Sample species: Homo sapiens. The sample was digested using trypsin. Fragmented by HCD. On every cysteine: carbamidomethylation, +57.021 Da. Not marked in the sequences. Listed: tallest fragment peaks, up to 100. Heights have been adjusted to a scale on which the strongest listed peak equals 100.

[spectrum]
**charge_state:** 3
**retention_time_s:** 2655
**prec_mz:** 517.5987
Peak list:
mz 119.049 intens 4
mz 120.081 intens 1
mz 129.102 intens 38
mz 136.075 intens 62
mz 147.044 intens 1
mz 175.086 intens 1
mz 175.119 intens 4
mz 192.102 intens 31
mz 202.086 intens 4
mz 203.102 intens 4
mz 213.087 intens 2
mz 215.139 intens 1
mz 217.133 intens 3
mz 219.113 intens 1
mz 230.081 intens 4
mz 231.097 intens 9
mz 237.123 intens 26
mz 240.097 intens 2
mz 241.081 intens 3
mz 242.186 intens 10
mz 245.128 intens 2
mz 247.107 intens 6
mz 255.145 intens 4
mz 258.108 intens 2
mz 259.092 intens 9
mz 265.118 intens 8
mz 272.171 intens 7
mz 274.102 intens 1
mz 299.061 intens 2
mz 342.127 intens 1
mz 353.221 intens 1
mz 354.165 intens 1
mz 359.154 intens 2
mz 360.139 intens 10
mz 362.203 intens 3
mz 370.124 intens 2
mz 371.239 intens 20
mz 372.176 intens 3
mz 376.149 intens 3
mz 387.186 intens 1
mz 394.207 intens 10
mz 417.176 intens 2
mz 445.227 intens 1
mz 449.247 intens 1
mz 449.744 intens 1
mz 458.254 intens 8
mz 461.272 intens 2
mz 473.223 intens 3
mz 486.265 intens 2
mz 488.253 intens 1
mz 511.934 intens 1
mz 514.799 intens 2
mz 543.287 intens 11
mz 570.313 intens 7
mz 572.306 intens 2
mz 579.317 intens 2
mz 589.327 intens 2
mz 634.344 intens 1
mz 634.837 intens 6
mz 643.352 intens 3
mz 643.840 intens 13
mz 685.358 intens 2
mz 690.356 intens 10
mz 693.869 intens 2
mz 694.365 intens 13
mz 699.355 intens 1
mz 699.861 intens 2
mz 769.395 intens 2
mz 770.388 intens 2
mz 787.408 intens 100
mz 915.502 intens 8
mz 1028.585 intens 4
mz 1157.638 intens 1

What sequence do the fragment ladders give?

With a charge of 3+, the precursor at m/z 517.5987 amounts to 1549.774 Da as a neutral molecule.

The y series is read from the C-terminus and starts from water plus a proton (19.018):
y1 175.119: +156.101 = R
y2 272.171: +97.052 = P
y3 371.239: +99.068 = V
y4 486.265: +115.026 = D
y5 543.287: +57.022 = G
y6 690.356: +147.069 = F
y7 787.408: +97.052 = P
y8 915.502: +128.094 = K
y9 1028.585: +113.083 = L/I
y10 1157.638: +129.053 = perhaps E
How far from the last y ion to MH+? 393.14 = an open gap

Sequence with mass gaps: <gap 393.14><gap 129.053>LKPFGDVPR. I and L are not distinguished.

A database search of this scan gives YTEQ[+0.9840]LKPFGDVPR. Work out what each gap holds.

YTE weighs 393.154, for the gap of 393.14.
Q[+0.9840] weighs 129.043, for the gap of 129.053.
The peptide's calculated mass is 1549.778 Da.

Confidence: 99%
Peak assignments:
- y1, 175.12
- y2, 272.17
- y3, 371.24
- y4, 486.27
- y5, 543.29
- y6, 690.36
- y7, 787.41
- y7^2, 394.21
- y8, 915.50
- y8^2, 458.25
- y9, 1028.59
- y9^2, 514.80
- y10, 1157.64
- y10^2, 579.32
- y11^2, 643.84
- y12^2, 694.37
- b2, 265.12
- y2-17, 255.15
- y7-18, 769.40
- y7-17, 770.39
- y8-18^2, 449.25
- y8-17^2, 449.74
- y10-18^2, 570.31
- y11-18^2, 634.84
- y12-18^2, 685.36
- b2-18, 247.11
- b3-18, 376.15
- a2, 237.12
- int TE-28, 203.10
- int TE-18, 213.09
- int PF-28, 217.13
- int TE, 231.10
- int EQ[+0.9840]-18, 241.08
- int LK, 242.19
- int PF, 245.13
- int EQ[+0.9840], 259.09
- int TEQ[+0.9840]-18, 342.13
- int EQ[+0.9840]L-18, 354.17
- int TEQ[+0.9840], 360.14
- int EQ[+0.9840]L, 372.18
- int PFGD, 417.18
- int TEQ[+0.9840]L, 473.22
- immonium F, 120.08
- immonium Y, 136.08